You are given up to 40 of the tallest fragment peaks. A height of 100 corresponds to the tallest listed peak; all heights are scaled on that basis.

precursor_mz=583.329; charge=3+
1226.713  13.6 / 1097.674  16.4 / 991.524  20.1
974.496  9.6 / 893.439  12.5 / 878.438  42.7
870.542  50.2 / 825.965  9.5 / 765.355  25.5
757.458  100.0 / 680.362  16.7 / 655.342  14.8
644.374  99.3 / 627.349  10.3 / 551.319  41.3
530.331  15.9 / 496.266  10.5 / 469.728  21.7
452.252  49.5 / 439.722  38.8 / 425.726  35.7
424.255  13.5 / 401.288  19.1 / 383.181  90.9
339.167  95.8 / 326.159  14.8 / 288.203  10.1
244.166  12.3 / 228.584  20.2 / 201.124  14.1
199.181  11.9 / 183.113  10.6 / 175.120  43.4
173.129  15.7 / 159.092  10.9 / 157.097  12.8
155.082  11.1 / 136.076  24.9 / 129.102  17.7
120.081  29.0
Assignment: PSLSHENLLINELIR (firm)
Formula: C77H130N22O24; Intensity explained: 61%; From protein: Centrosomal protein 20 (CEP20, Q96NB1); Residues: 44-58; Species: Homo sapiens; Stretches of unproven order: S2-H5
What each peak is: 157.097 -> a2+, 173.129 -> internal-SL-CO, 175.120 -> y1+, 183.113 -> internal-SL-H2O, 201.124 -> internal-SL, 288.203 -> y2+, 326.159 -> b6++, 383.181 -> b7++, 401.288 -> y3+, 439.722 -> b8++, 496.266 -> b9++, 530.331 -> y4+, 627.349 -> y5-NH3+, 644.374 -> y5+, 757.458 -> y6+, 765.355 -> b7+, 825.965 -> y14++, 870.542 -> y7+, 878.438 -> b8+, 974.496 -> b9-NH3+, 991.524 -> b9+, 1097.674 -> y9+, 1226.713 -> y10+

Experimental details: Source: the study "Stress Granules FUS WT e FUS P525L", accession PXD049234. Organism: Homo sapiens. Proteins were digested with trypsin. For these measurements the instrument was Orbitrap Exploris 480 and fragmentation was done by HCD.